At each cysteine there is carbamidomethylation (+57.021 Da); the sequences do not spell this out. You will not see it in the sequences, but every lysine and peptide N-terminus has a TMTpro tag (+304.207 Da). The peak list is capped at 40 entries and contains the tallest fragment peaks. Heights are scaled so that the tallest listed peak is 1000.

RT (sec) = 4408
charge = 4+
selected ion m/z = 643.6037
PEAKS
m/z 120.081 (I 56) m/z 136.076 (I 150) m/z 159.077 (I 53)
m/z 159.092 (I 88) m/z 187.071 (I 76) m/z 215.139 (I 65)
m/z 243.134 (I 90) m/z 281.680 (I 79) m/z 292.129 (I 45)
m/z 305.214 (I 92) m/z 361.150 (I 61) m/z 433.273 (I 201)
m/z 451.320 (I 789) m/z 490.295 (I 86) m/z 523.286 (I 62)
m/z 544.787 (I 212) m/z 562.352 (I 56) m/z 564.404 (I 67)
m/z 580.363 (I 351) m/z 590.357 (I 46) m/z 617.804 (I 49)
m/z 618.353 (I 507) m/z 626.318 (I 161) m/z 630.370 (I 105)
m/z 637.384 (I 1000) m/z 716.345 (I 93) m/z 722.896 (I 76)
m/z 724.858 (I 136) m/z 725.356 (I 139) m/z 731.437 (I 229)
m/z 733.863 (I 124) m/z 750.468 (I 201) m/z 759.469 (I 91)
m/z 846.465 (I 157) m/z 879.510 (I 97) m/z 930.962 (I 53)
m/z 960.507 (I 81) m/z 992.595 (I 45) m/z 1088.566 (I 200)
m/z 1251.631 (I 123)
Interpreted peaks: 451.320 (y1) | 580.363 (y2) | 637.384 (y3) | 750.468 (y4) | 879.510 (y5) | 992.595 (y6) | 433.273 (b1) | 490.295 (b2) | 618.353 (b3) | 731.437 (b4) | 846.465 (b5) | 960.507 (b6) | 1088.566 (b7) | 1251.631 (b8) | 562.352 (y2-18) | 281.680 (y2-18^2) | 590.357 (a3) | 159.077 (internal-GE-28) | 187.071 (internal-GE) | 215.139 (internal-LE-28) | 243.134 (internal-LE) | 292.129 (internal-QY) | 136.076 (Imm-Y) | 305.214 (tag ion)
Assignment: QGQIDNQYQSLLELGEK
Certainty: confident
Competing matches: nothing close
Precursor error: +0.8 ppm; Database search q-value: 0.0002; Taxon: Mus musculus; Residues whose order the peaks leave open: Q9-L11

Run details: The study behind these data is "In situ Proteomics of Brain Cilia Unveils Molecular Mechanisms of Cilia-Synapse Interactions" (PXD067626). The sample was taken from Mus musculus. Sample details: extract: streptavidin-enriched biotinylated proteins; fraction: fraction 5. Proteins were digested with trypsin. The spectra were recorded with HCD fragmentation.